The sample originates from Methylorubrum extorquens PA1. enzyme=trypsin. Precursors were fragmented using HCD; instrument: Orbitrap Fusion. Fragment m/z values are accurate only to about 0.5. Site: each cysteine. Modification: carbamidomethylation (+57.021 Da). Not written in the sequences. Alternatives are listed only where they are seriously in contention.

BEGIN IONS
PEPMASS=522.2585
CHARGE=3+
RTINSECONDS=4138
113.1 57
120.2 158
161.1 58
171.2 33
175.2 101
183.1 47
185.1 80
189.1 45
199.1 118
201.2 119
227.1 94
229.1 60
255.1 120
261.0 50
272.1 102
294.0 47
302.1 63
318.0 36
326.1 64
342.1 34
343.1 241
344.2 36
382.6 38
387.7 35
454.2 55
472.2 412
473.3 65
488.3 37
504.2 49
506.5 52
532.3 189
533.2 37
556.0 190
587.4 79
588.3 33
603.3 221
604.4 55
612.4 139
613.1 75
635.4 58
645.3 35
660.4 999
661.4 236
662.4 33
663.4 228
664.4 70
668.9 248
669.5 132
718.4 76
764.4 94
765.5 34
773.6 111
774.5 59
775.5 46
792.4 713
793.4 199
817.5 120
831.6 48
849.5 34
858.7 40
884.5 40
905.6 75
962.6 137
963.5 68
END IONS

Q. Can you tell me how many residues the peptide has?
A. Peptide length = 13 residues.

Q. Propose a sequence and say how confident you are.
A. DRFLMEIGMEAPR (99%)

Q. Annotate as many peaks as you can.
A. 660.4 (y6), 792.4 (b6), 472.2 (y4), 343.1 (y3), 661.4 (y6 isotope), 663.4 (b5), 603.3 (y5), 793.4 (b6 isotope), 532.3 (b4), 120.2 (imm F), 962.6 (b8), 255.1 (b2-NH3 or y2-NH3), 272.1 (b2 or y2), 175.2 (y1), 905.6 (b7), 664.4 (b5 isotope), 963.5 (b8 isotope), 473.3 (y4 isotope), 326.1 (y3-NH3), 302.1 (y5++), 454.2 (y4-H2O), 604.4 (y5 isotope), 533.2 (b4 isotope), 645.3 (b5-H2O)

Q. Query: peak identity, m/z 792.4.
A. m/z: 792.4 | Ion: b6 | Description: the first 6 residues (DRFLME), charge 1+

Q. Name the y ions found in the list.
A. y1, y3, y4, y5 and y6.

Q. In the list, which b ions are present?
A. b4, b5, b6, b7 and b8.